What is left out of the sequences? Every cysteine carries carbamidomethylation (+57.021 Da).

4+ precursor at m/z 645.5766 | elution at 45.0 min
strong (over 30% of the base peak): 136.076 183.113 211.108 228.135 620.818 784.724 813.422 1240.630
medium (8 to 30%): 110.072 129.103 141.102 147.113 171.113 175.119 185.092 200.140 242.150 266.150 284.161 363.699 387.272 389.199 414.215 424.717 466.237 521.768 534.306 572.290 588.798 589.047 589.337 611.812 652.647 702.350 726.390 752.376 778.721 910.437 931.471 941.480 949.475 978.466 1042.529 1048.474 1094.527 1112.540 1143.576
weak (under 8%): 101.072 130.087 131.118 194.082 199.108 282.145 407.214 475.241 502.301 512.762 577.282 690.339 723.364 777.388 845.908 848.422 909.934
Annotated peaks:
y11++: 620.818
b2: 228.135
imm. Y: 136.076
y21+++: 784.724
y11: 1240.630
b2-NH3: 211.108
y7: 813.422
y17++: 978.466
y6: 726.390
y12++: 702.350
y11+++: 414.215
y9: 1042.529
y5: 589.337
y1: 175.119
y9++: 521.768
y3: 387.272
internal PSV: 284.161
imm. H: 110.072
y8: 941.480
a2: 200.140
y10: 1143.576
y21++++ 13C: 589.047
y17+++: 652.647
y20+++: 752.376
internal PSVIH: 534.306
y10++: 572.290
internal PSV-H2O: 266.150
y11-H2O++: 611.812
y16++ 13C: 910.437
internal PS: 185.092
y21++++: 588.798
y6++: 363.699
internal PT-CO: 171.113
y16++: 909.934
y7++: 407.214
y19+++: 723.364
y15++: 845.908
y18+++: 690.339
imm. Q: 101.072
y9-H2O++: 512.762
internal PT: 199.108
y4: 502.301
Assignment: LNPSVIHQDATYPTTQSHSDLVR
Confidence in the match: high
Mods: none | Molecular formula: C111H175N33O38 | Theoretical neutral mass: 2578.2776 Da | Source protein: Rho guanine nucleotide exchange factor 28 (ARHGEF28, Q8N1W1) | Protein positions: 1582-1604 | Stretches of unproven order: L1-N2, D9-T11, L21-V22

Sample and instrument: Sample organism: Homo sapiens. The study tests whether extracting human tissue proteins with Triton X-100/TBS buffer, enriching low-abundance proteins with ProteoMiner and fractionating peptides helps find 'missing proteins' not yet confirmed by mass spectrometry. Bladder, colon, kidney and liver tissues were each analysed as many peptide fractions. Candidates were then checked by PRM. Sample details: material: kidney tissue; method: LC-MS/MS, Q Exactive HF. Enzyme used for proteolysis: trypsin. Fragment ions were generated by HCD.